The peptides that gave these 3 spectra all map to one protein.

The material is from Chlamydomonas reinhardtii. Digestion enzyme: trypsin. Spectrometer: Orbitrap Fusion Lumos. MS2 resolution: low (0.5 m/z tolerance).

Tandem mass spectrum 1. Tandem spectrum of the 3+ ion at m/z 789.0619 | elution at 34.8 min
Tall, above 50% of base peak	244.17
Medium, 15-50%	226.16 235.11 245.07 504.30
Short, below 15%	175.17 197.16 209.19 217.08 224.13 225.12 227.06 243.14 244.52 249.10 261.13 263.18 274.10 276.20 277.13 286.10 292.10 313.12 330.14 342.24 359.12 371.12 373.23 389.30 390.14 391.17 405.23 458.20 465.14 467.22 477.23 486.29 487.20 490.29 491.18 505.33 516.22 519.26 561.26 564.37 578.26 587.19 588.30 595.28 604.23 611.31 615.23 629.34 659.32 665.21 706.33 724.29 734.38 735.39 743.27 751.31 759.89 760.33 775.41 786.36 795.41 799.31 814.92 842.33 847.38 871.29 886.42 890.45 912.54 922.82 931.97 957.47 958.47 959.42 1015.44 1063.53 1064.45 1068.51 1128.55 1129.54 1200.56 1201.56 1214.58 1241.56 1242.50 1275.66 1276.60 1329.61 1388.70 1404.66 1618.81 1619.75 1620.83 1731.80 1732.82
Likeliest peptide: DFKLGSFLEQHSELFEVDPK
Conf.: high
Peak assignments:
244.17 y2 +PK
359.12 y3 +D
458.20 y4 +V
734.38 y6 +FE
847.38 y7 +L
1063.53 y9 +SE
1200.56 y10 +H
263.18 b2 +DF
391.17 b3 +K
504.30 b4 +L
561.26 b5 +G
795.41 b7 +SF
759.89 b13^2+
226.16 y2-18
373.23 b3-18
486.29 b4-18
235.11 a2
487.20 b4-18 iso1
505.33 b4 iso1
735.39 y6 iso1
1064.45 y9 iso1
1201.56 y10 iso1

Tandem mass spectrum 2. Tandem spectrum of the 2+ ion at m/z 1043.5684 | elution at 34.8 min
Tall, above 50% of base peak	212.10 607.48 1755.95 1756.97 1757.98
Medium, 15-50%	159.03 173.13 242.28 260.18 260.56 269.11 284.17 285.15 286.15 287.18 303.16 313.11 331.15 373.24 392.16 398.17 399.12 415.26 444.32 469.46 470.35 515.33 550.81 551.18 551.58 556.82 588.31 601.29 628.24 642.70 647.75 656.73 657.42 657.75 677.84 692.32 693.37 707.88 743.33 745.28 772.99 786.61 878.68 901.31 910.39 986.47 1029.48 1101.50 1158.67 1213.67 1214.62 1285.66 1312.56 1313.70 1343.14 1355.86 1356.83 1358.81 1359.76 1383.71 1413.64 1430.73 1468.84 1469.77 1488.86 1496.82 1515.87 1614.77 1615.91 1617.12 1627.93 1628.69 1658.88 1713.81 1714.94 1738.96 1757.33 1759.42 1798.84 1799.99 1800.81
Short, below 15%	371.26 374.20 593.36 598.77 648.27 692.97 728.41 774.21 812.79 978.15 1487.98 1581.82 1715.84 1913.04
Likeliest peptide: GTATPGNEAEFRQALVALLK
Conf.: high
Peak assignments:
260.18 y2 +LK
373.24 y3 +L
444.32 y4 +A
1158.67 y10
1358.81 y12 +AE
1487.98 y13 +E
1658.88 y15 +GN
1755.95 y16 +P
878.68 y16^2+
159.03 b2 +GT
331.15 b4 +AT
728.41 b8
1359.76 b13
1430.73 b14 +A
1713.81 b17 +LVA
1738.96 y16-17
212.10 b3-18
313.11 b4-18
910.39 b10-18
1413.64 b14-17
303.16 a4
1614.77 a16
1488.86 y13 iso1
1714.94 b17 iso1

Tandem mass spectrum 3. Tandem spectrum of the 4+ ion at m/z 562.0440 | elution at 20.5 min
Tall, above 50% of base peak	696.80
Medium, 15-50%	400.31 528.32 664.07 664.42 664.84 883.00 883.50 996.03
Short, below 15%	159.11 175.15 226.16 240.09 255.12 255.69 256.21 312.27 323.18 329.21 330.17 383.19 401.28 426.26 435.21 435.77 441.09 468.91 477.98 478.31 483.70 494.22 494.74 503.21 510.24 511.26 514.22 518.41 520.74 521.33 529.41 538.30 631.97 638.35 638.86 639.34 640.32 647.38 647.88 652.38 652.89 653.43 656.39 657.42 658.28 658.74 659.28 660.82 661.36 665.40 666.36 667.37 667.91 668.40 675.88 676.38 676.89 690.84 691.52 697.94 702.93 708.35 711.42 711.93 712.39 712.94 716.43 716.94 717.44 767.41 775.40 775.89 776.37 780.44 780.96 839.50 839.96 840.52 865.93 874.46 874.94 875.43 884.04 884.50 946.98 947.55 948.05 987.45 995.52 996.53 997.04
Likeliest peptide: SAPPKSQQAGPRQQQQQAGPR
Conf.: high
Peak assignments:
175.15 y1 +R
329.21 y3 +GP
400.31 y4 +A
528.32 y5 +Q
656.39 y6 +Q
647.38 y11^2+
675.88 y12^2+ +G
711.42 y13^2+ +A
775.40 y14^2+ +Q
839.50 y15^2+ +Q
883.00 y16^2+ +S
946.98 y17^2+ +K
631.97 y17^3+
995.52 y18^2+ +P
664.42 y18^3+
696.80 y19^3+ +P
159.11 b2 +SA
639.34 y6-17
401.28 y4 iso1
529.41 y5 iso1
657.42 y6 iso1

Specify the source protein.
Nucleoplasmin-like domain-containing protein (CHLRE_12g551050v5, A0A2K3D658).

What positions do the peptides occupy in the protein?
SAPPKSQQAGPRQQQQQAGPR (267-287), GTATPGNEAEFRQALVALLK (306-325), DFKLGSFLEQHSELFEVDPK (350-369).

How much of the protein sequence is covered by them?
61 of its 382 residues (16%).